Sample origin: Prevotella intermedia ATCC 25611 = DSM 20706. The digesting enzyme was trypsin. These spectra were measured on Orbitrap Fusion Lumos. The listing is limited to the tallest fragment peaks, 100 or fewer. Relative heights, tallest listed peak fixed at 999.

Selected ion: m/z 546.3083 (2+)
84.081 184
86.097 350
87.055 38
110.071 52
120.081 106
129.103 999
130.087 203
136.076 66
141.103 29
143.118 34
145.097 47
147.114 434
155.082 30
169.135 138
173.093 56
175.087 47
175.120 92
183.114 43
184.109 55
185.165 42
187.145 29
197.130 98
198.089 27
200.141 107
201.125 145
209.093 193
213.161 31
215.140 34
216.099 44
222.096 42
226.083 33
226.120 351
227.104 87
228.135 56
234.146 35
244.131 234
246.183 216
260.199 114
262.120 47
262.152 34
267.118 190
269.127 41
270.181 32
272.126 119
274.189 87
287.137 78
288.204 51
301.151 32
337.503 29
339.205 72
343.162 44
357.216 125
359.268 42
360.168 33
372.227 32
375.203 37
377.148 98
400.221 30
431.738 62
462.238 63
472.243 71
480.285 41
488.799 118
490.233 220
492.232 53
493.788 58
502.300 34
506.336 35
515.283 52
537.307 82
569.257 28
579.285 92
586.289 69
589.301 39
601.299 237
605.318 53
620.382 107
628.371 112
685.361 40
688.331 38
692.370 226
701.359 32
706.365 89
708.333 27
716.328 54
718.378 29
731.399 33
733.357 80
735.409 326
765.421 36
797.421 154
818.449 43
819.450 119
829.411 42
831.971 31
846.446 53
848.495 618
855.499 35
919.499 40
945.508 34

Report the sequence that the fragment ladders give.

The 2+ precursor ion, m/z 546.3083, has neutral mass 1090.602 Da.

With water plus a proton (19.018) as the starting point, the y ladder from the C-terminus reads:
y1 147.114: +128.096 = K
y2 246.183: +99.069 = V
y3 359.268: +113.085 = L/I
y4 506.336: +147.068 = F
y5 620.382: +114.046 = N
y6 735.409: +115.027 = D
y7 848.495: +113.086 = L/I
Subtract the last y ion from the whole peptide (MH+): 243.11 = a gap consistent with D + K, or G + W, or R + S

Stepping through the b ions from the N-terminus, beginning from a proton (1.007):
b2 244.131: +243.124 = a gap consistent with D + K, or R + S
b3 357.216: +113.085 = L/I
b4 472.243: +115.027 = D
b5 586.289: +114.046 = N
b6 733.357: +147.068 = F
b7 846.446: +113.089 = L/I
b8 945.508: +99.062 = V
Delta mass, final b ion to full peptide (MH+ minus water): 128.09 = K

Partial sequence: <243.124>LDNFLVK. Leu and Ile weigh the same, so both are written L.

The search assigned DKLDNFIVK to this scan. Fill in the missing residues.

DK accounts for the 243.124 gap (calc. 243.122).
Peptide mass: 1090.602 Da (calculated).

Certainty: very high, 99%
Ion assignments: 84.081 [immonium K-NH3], 86.097 [immonium L/I], 87.055 [immonium N], 120.081 [immonium F], 129.103 [y_1-H2O], 130.087 [y_1-NH3], 147.114 [y_1], 185.165 [internal IV-CO], 213.161 [internal IV], 226.120 [b_2-H2O], 227.104 [b_2-NH3], 244.131 [b_2], 246.183 [y_2], 262.120 [internal NF], 339.205 [b_3-H2O], 343.162 [internal LDN], 357.216 [b_3], 359.268 [y_3], 375.203 [internal NFI], 377.148 [internal DNF], 472.243 [b_4], 480.285 [y_8-NH3 2+], 488.799 [y_8 2+], 490.233 [internal LDNF], 506.336 [y_4], 537.307 [prec-H2O 2+], 569.257 [b_5-NH3], 586.289 [b_5], 620.382 [y_5], 716.328 [b_6-NH3], 718.378 [y_6-NH3], 733.357 [b_6], 735.409 [y_6], 818.449 [a_7], 829.411 [b_7-NH3], 846.446 [b_7], 848.495 [y_7], 945.508 [b_8]